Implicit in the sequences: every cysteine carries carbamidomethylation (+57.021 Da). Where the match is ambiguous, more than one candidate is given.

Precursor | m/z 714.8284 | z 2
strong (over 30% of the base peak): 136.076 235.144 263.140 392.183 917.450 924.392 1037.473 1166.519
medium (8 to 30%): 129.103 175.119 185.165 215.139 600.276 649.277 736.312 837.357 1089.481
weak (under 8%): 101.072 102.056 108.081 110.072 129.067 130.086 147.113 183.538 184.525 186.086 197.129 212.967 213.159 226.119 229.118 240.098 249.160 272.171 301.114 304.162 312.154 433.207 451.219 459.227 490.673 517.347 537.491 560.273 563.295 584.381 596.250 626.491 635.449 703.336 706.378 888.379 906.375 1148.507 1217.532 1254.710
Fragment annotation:
175.119: y_1
304.162: y_2
433.207: y_3
649.277: y_5
736.312: y_6
837.357: y_7
924.392: y_8
1037.473: y_9
1166.519: y_10
263.140: b_2
392.183: b_3
906.375: y_8-H2O
1148.507: y_10-H2O
235.144: a_2
229.118: int(VE)
102.056: E immonium
136.076: Y immonium
Proposed sequence: YVEISTSSEEER
Estimated confidence: 99%
Matched intensity: 73% | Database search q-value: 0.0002 | Neutral mass: 1427.642 Da

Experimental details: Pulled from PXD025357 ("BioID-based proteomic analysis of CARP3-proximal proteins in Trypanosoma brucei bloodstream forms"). The sample analysed here came from Trypanosoma brucei. Sample conditions: material: cells; time: bloodstream form. Peptides were produced with trypsin as the protease. Source instrument: Q Exactive. The software merged each recognised isotope cluster into one peak at charge 1.